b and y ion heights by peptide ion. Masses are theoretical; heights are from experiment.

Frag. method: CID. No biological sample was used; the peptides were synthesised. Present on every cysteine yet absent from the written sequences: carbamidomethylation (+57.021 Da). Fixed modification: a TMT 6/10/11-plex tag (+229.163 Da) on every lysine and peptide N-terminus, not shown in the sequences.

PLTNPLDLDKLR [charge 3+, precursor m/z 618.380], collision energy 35
1208.672: 9 <b9>
1198.736: 3 <y8>
988.599: 3 <y6>
980.561: 29 <b7>
873.572: 4 <y5>
865.534: 2 <b6>
840.011: 16 <b11++>
783.469: 12 <b10++>
763.959: 4 <y11++>
760.488: 2 <y4>
707.417: 8 <y10++>
656.893: 10 <y9++>
655.398: 22 <b4>
645.461: 5 <y3>
599.871: 8 <y8++>
541.355: 4 <b3>
494.803: 4 <y6++>
440.307: 5 <b2>
437.290: 100 <y5++>
380.748: 2 <y4++>
323.234: 45 <y3++>
175.119: 1 <y1>

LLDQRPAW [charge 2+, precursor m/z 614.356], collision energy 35
885.458: 3 <y7>
855.525: 2 <b5>
772.374: 2 <y6>
699.424: 2 <b4>
657.347: 74 <y5>
571.365: 100 <b3>
512.311: 5 <b7++>
456.338: 3 <b2>
428.266: 11 <b5++>
373.187: 2 <y3>
343.254: 4 <b1>

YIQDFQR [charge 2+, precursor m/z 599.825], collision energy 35
1024.530: 10 <b6>
896.472: 9 <b5>
806.416: 11 <y6>
749.403: 100 <b4>
693.331: 5 <y5>
634.376: 8 <b3>
565.273: 2 <y4>
506.318: 9 <b2>
450.246: 81 <y3>
393.234: 11 <b1>
175.119: 3 <y1>

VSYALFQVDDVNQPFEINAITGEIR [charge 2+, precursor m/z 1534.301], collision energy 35
1952.996: 5 <b15>
1930.950: 31 <y17>
1815.924: 44 <y16>
1805.927: 1 <b14>
1708.874: 38 <b13>
1700.897: 55 <y15>
1601.828: 32 <y14>
1580.816: 18 <b12>
1487.785: 13 <y13>
1466.773: 23 <b11>
1370.185: 5 <y24++>
1367.704: 59 <b10>
1359.727: 100 <y12>
1326.669: 1 <y23++>
1262.674: 6 <y11>
1252.677: 53 <b9>
1137.651: 28 <b8>
1115.605: 12 <y10>
1038.582: 39 <b7>
1015.513: 1 <y18++>
986.563: 22 <y9>
965.979: 1 <y17++>
910.524: 33 <b6>
873.479: 20 <y8>
763.455: 36 <b5>
759.436: 7 <y7>
688.399: 4 <y6>
650.371: 35 <b4>
579.334: 16 <b3>
575.315: 6 <y5>
474.267: 1 <y4>

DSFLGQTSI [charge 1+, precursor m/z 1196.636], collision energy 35
1065.541: 45 <b8>
978.509: 60 <b7>
877.462: 100 <b6>
852.446: 2 <y8>
765.414: 1 <y7>
749.403: 33 <b5>
692.382: 55 <b4>
579.298: 37 <b3>
432.229: 11 <b2>
345.197: 4 <b1>

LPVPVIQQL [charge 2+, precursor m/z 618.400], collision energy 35
976.639: 30 <b7>
893.545: 10 <y8>
848.581: 47 <b6>
735.497: 34 <b5>
697.424: 72 <y6>
636.428: 1 <b4>
600.372: 24 <y5>
539.375: 100 <b3>
501.303: 13 <y4>
440.307: 1 <b2>
388.219: 11 <y3>
343.254: 9 <b1>
260.160: 10 <y2>

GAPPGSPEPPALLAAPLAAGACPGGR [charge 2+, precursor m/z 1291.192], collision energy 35
1973.027: 2 <y21>
1908.079: 2 <b19>
1885.995: 21 <y20>
1837.042: 2 <b18>
1788.943: 1 <y19>
1766.005: 1 <b17>
1659.900: 51 <y18>
1562.847: 3 <y17>
1555.868: 13 <b15>
1484.831: 5 <b14>
1465.794: 1 <y16>
1413.794: 4 <b13>
1394.757: 4 <y15>
1300.710: 2 <b12>
1281.673: 3 <y14>
1187.626: 2 <b11>
1168.589: 9 <y13>
1148.099: 3 <y25++>
1112.581: 100 <y24++>
1097.552: 10 <y12>
1064.054: 2 <y23++>
1026.515: 25 <y11>
1015.528: 1 <y22++>
943.501: 2 <y20++>
922.483: 25 <b8>
830.454: 6 <y18++>
816.378: 3 <y9>
745.341: 4 <y8>
696.388: 11 <b6>
674.304: 4 <y7>
609.356: 2 <b5>
546.245: 2 <y5>
455.282: 1 <b3>
386.215: 2 <y4>

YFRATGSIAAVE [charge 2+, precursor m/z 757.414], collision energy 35
1267.700: 13 <b10>
1196.662: 6 <b9>
1125.625: 5 <b8>
1121.595: 3 <y11>
1012.541: 3 <b7>
974.527: 1 <y10>
868.488: 1 <b5>
696.403: 2 <b3>
683.888: 87 <b11++>
634.353: 100 <b10++>
598.835: 59 <b9++>
563.316: 9 <b8++>
540.302: 1 <b2>
506.774: 5 <b7++>
393.234: 2 <b1>
247.129: 2 <y2>